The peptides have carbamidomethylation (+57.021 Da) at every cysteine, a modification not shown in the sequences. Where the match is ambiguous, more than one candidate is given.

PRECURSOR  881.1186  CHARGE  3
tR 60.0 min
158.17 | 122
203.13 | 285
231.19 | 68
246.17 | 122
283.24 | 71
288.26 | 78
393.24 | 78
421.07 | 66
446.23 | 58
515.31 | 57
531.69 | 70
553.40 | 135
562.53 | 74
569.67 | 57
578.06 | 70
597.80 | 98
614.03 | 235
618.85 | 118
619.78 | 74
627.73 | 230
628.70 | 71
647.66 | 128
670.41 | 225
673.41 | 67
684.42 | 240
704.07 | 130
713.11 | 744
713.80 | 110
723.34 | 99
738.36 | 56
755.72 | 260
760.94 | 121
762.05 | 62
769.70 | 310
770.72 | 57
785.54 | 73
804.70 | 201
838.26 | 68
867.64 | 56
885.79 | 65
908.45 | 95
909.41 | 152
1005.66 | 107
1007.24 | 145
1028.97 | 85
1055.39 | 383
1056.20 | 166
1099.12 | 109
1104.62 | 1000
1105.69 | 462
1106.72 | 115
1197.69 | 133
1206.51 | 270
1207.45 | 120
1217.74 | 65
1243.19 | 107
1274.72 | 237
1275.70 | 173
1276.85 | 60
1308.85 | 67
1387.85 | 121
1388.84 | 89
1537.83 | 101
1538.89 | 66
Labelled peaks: y1-NH3 at 158.17, a2 at 203.13, b2 at 231.19, y2 at 246.17, b3 at 288.26, b6-H2O at 515.31, b14-H2O^2 at 618.85, b14^2 or b20^3 at 627.73, b15^2 at 684.42, b16-H2O^2 or y21^3 at 704.07, b16^2 at 713.11, b17^2 at 769.70, y24^3 at 785.54, y25^3 or y15-H2O^2 at 804.70, b19^2 at 867.64, y17^2 at 885.79, y8 at 908.45, y21^2 at 1055.39, y10 at 1104.62, y10 isotope at 1105.69, y25^2 at 1206.51, y11 at 1217.74, y12 at 1274.72, y12 isotope at 1275.70, y13 at 1387.85, y13 isotope at 1388.84, b17 at 1537.83, b17 isotope at 1538.89
Best candidate: MVGGTSPGKGGSTHLGLPVFDTVAEAR (0.99)
Chemical formula: C114H185N33O37S | Mass error: +0.4 ppm | Intensity explained: 61% | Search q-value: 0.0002 | Protein: Succinate--CoA ligase [ADP-forming] subunit alpha (sucD, A0AAX3WME1) | Observed mass: 2640.334 Da | Stretches of unproven order: M1-V2, G4-S6, P7-G10, G11-H14, P18-V19, F20-E25, A26-R27

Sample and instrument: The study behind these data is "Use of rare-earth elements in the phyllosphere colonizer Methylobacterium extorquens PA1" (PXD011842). This sample is of Methylorubrum extorquens PA1 origin. Experimental condition: strain: PA1; material: bacterial cells. Proteins were digested with trypsin. Peptides were fragmented with HCD and the spectra were recorded on Orbitrap Fusion. Expect fragment mass errors of up to 0.5 m/z.